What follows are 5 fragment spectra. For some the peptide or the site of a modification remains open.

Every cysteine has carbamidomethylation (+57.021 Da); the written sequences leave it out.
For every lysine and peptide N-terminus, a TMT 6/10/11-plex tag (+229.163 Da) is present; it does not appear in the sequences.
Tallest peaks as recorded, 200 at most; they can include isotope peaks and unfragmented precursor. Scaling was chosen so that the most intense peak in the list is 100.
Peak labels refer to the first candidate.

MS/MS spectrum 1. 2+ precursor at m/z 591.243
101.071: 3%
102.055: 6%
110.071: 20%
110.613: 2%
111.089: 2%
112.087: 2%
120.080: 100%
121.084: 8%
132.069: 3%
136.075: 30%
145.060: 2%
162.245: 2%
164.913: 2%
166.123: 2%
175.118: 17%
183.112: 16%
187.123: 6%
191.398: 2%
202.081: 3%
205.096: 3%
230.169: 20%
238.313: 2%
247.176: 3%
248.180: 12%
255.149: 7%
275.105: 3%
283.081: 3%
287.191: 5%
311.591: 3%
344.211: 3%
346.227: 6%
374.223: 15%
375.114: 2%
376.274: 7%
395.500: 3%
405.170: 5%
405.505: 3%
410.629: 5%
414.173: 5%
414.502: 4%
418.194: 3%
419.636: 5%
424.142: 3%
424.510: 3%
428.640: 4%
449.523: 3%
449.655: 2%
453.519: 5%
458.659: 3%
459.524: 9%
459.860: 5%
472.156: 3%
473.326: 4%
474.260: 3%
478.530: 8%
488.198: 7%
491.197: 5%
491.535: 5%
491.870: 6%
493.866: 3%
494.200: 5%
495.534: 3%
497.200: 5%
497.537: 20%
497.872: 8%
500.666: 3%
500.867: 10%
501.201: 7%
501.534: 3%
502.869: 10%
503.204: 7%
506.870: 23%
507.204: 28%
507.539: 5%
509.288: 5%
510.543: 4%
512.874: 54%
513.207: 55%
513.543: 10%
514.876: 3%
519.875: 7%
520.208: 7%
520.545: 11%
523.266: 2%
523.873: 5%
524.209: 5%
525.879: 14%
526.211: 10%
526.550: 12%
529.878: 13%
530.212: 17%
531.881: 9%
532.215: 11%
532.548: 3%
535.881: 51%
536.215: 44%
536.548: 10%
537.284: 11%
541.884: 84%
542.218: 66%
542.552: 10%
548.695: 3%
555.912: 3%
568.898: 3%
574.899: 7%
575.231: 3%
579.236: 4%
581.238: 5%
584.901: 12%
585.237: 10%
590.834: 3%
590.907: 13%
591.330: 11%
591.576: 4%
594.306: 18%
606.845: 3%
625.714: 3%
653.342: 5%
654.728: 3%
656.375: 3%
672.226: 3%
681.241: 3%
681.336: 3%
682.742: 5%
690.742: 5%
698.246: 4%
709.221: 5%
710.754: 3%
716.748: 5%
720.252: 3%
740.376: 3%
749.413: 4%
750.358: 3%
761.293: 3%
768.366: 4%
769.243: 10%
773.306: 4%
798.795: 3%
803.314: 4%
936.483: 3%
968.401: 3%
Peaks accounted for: none made
Potential peptides: no confident match

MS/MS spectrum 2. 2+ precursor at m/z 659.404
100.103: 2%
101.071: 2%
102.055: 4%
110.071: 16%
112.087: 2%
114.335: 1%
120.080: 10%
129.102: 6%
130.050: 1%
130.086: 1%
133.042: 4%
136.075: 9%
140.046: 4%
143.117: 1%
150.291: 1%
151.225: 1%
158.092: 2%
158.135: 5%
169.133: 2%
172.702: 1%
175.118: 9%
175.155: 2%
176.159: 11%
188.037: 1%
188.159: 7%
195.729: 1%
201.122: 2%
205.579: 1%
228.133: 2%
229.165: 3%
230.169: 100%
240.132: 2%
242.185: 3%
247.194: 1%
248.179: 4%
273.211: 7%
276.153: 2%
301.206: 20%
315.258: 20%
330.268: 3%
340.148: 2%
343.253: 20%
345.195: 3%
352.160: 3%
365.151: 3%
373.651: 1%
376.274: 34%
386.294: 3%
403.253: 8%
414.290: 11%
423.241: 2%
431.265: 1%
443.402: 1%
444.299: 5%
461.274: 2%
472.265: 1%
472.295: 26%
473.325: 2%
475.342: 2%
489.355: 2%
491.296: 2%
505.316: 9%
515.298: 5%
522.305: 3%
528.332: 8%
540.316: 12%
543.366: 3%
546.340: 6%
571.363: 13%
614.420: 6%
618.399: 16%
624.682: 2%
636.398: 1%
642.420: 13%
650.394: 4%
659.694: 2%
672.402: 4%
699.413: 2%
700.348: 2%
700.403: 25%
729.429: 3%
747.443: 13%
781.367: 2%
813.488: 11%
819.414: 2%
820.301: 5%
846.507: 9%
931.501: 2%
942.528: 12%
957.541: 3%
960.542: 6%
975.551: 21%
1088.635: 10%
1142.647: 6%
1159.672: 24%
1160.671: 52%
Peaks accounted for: y1 +K 376.274, y2 +E 505.316, y3 +I 618.399, y4 +E 747.443, y5 +V 846.507, y6 +E 975.551, b1 +I 343.253, b2 +E 472.295, b3 +V 571.363, b4 +E 700.403, b5 +I 813.488, b6 +E 942.528, y4-18 729.429, y6-18 957.541, a1 315.258, a2 444.299, a3 543.366, prec-18^2 650.394, Imm-E 102.055, cleaved tag 230.169
Potential peptides:
1. IEVEIEK, probability 0.75
2. IEVELEK, probability 0.15

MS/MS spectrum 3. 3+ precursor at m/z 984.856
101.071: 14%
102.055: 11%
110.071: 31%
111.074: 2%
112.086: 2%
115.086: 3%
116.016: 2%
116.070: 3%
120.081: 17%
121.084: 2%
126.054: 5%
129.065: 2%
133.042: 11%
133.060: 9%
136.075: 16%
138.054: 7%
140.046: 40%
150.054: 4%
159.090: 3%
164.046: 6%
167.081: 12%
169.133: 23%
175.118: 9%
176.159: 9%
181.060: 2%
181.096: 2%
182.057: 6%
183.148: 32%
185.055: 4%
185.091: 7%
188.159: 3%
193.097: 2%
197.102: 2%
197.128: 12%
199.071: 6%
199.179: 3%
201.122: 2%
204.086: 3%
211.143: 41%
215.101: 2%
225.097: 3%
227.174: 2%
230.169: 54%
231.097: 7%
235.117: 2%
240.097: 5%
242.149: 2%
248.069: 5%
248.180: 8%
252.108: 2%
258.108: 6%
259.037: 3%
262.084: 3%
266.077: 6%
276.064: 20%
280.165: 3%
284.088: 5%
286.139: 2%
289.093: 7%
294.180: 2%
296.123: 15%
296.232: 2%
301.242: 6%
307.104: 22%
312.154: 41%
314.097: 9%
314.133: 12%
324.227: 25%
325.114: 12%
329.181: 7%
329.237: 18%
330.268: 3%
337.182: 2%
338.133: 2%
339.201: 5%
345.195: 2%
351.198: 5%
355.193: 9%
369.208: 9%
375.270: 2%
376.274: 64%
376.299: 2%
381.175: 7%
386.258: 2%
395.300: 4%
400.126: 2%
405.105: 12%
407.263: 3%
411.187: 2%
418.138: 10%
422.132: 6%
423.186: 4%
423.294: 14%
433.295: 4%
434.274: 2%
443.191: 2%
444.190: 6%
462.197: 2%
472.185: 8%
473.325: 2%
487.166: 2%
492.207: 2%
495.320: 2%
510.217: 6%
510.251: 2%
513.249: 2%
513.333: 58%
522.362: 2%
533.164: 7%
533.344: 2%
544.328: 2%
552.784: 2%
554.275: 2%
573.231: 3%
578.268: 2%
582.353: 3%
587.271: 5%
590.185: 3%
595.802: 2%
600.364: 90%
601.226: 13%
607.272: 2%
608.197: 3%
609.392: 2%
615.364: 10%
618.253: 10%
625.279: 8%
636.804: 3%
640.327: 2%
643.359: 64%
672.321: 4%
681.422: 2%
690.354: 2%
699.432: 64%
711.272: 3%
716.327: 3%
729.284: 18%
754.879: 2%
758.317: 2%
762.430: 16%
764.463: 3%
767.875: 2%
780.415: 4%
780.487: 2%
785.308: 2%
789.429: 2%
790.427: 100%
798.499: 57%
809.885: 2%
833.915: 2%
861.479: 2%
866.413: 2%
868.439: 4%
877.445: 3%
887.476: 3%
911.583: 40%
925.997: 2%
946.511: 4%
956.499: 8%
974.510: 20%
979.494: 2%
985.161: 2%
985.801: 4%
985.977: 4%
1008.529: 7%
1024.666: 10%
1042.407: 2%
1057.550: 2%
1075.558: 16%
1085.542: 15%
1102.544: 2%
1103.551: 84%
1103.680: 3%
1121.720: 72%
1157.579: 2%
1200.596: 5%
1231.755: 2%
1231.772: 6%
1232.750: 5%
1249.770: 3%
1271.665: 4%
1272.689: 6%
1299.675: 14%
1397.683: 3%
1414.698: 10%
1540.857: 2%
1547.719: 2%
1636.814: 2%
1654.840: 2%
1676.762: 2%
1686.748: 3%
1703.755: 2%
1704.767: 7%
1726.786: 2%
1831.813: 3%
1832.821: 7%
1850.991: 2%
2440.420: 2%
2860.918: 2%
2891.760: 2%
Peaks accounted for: y1 +K 376.274, y2 +H 513.333, y3 +S 600.364, y4 +V 699.432, y5 +V 798.499, y6 +I 911.583, y7 +I 1024.666, y8 +P 1121.720, y9 +Q 1249.770, b1 +V 329.237, b4 +QGE 643.359, b5 +F 790.427, b6 +P 887.476, b7 +S 974.510, b8 +E 1103.551, b9 +P 1200.596, b10 +V 1299.675, b11 +D 1414.698, b14 +CEQ 1831.813, y2-18 495.320, y3-18 582.353, y4-18 681.422, y5-18 780.487, y9-18 1231.772, y9-17 1232.750, b7-18 956.499, b8-18 1085.542, b11-17 1397.683, b13-17 1686.748, a1 301.242, a4 615.364, a5 762.430, a7 946.511, a8 1075.558, internal-PS-18 167.081, internal-PV-28 169.133, internal-PI-28 183.148, internal-PS 185.091, internal-SH-28 197.102, internal-PV 197.128, internal-II-28 199.179, internal-PI 211.143, internal-VD 215.101, internal-SH 225.097, internal-II 227.174, internal-EQ-18 240.097, internal-DC-28 248.069, internal-EQ 258.108, internal-DC 276.064, internal-PSE-18 296.123, internal-PVD 312.154, internal-PSE 314.133, internal-PII 324.227, internal-QPI 339.201, internal-CEQ-18 400.126, internal-DCE 405.105, internal-PSEP 411.187, internal-CEQ 418.138, internal-PIIV 423.294, internal-QGEF 462.197, internal-PVDC 472.185, internal-PSEPV 510.251, internal-PIIVV 522.362, internal-DCEQ 533.164, internal-PVDCE 601.226, internal-PIIVVS 609.392, internal-PSEPVD 625.279, internal-PVDCEQ 729.284, Imm-Q 101.071, Imm-E 102.055, Imm-H 110.071, Imm-F 120.081, Imm-C(cam) 133.042, cleaved tag 230.169, Imm-H+i 111.074, Imm-F+i 121.084
Potential peptides:
1. VQGEFPSEPVDCEQPIIVVSHK, probability 0.99
Calculated monoisotopic mass: 2951.5468 Da
Explained intensity: 73%
Source protein: Pseudouridine synthase (NEMVEDRAFT_v1g86695, A7RMP5)
Protein positions: 175-196
Organism: Nematostella vectensis
Order not shown by the fragments: Q2-E4, C12-E13

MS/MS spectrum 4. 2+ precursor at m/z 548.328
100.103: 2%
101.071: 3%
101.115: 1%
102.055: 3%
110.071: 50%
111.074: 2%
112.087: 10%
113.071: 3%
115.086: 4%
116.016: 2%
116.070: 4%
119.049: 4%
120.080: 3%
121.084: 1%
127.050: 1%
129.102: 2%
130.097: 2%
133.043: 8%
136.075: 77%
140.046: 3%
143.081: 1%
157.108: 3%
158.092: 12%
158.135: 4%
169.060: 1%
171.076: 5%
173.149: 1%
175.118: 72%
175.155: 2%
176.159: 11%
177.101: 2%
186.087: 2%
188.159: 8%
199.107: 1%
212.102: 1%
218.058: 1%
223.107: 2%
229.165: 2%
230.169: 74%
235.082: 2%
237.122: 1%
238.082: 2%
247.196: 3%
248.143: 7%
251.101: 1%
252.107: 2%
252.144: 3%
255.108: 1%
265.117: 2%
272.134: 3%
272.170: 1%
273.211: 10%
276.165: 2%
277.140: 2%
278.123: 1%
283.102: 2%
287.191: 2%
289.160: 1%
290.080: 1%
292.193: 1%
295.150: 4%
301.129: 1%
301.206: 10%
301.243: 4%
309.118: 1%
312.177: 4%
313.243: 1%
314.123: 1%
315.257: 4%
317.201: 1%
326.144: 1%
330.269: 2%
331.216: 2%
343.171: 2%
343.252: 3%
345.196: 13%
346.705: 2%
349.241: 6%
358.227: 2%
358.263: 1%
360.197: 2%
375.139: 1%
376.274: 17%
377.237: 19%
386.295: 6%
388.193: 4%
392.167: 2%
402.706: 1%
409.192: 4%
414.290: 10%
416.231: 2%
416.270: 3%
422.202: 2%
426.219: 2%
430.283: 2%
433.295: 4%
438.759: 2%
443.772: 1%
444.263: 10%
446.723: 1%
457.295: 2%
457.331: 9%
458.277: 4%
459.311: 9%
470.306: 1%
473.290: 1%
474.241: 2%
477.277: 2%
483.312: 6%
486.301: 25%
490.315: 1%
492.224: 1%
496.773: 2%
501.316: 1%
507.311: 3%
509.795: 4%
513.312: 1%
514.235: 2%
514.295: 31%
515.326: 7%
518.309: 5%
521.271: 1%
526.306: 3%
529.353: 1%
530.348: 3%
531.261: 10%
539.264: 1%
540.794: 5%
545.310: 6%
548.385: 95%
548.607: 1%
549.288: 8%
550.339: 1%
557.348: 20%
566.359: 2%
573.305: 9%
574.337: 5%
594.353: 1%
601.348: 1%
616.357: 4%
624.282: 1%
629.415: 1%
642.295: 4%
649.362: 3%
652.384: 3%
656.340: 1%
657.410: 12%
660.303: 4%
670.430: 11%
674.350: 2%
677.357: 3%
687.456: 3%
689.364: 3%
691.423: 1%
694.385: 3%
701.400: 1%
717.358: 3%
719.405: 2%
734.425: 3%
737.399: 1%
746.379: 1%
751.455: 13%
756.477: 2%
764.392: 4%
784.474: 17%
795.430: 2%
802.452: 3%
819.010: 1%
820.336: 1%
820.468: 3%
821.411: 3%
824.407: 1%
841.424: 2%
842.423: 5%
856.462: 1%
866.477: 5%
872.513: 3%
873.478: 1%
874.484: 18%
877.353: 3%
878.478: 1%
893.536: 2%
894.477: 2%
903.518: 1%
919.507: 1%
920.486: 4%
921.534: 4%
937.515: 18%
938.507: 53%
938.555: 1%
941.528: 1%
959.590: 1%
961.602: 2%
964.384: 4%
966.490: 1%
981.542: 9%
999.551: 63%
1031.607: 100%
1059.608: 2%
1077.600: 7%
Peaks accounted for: y1 +R 175.118, y2 +H 312.177, y3 +N 426.219, y6 +IVI 751.455, b1 +D 345.196, b2 +I 458.277, b3 +V 557.348, b4 +I 670.430, b5 +N 784.474, b6 +H 921.534, y1-18 157.108, y1-17 158.092, y2-17 295.150, y3-17 409.192, y6-17 734.425, b6-18 903.518, a1 317.201, a2 430.283, a3 529.353, a5 756.477, a6 893.536, Imm-H 110.071, Imm-R-17 112.087, cleaved tag 230.169, Imm-H+i 111.074
Potential peptides:
1. DIVINHR, probability 0.85
Calculated monoisotopic mass: 1094.6399 Da
Explained intensity: 25%
Source protein: Doublecortin domain-containing protein (NEMVEDRAFT_v1g86869, A7RME3)
Protein positions: 26-32
Organism: Nematostella vectensis
Order not shown by the fragments: none

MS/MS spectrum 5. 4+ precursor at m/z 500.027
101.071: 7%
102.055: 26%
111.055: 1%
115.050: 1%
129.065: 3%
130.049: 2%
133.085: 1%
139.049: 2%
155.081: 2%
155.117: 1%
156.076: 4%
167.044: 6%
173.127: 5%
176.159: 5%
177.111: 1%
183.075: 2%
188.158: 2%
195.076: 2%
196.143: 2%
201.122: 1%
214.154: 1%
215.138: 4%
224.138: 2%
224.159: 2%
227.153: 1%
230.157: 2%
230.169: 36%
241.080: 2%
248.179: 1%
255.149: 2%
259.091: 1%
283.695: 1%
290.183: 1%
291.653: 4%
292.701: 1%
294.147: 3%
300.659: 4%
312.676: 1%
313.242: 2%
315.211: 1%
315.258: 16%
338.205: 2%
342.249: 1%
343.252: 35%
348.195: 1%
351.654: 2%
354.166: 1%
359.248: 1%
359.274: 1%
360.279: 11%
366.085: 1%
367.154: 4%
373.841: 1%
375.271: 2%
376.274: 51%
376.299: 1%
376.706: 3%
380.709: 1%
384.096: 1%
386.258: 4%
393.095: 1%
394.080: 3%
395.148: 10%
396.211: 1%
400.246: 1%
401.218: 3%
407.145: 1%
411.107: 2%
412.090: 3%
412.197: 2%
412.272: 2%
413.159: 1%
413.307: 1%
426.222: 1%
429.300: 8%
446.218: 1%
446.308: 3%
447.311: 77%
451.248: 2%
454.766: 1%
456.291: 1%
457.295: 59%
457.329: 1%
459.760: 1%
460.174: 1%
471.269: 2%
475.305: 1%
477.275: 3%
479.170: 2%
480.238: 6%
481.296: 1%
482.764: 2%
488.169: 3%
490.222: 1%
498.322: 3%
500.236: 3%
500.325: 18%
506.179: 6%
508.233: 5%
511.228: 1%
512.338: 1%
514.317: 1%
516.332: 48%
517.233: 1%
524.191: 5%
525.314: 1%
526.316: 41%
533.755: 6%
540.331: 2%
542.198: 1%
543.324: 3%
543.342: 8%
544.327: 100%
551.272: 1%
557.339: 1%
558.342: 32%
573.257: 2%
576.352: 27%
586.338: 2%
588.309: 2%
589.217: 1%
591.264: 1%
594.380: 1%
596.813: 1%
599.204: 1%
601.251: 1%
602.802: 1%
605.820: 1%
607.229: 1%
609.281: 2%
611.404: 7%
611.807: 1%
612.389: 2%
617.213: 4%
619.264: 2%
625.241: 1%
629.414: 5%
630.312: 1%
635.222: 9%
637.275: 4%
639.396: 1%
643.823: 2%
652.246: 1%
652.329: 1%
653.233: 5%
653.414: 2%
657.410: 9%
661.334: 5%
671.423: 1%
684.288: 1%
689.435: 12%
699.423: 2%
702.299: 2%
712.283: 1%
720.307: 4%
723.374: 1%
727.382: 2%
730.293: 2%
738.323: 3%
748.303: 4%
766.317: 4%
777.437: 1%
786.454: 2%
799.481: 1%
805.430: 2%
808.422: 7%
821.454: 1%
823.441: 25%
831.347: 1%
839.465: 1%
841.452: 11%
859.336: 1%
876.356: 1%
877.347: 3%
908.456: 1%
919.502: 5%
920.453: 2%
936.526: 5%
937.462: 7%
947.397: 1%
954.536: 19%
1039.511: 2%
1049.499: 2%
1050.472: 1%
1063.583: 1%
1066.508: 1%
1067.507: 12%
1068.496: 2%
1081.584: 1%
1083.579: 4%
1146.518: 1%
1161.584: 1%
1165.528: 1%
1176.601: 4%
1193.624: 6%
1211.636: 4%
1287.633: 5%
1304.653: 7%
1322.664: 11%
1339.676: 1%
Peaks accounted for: none made
Potential peptides: unassigned

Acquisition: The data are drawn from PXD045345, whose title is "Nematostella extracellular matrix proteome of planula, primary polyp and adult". Derived from Nematostella vectensis. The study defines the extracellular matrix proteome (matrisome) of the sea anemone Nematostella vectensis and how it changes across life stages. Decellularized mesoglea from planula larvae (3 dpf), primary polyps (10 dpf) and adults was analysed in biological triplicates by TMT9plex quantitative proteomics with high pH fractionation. Experimental condition: material: decellularized mesoglea (extracellular matrix). Proteolytic enzyme: trypsin. Spectra were acquired on Q Exactive.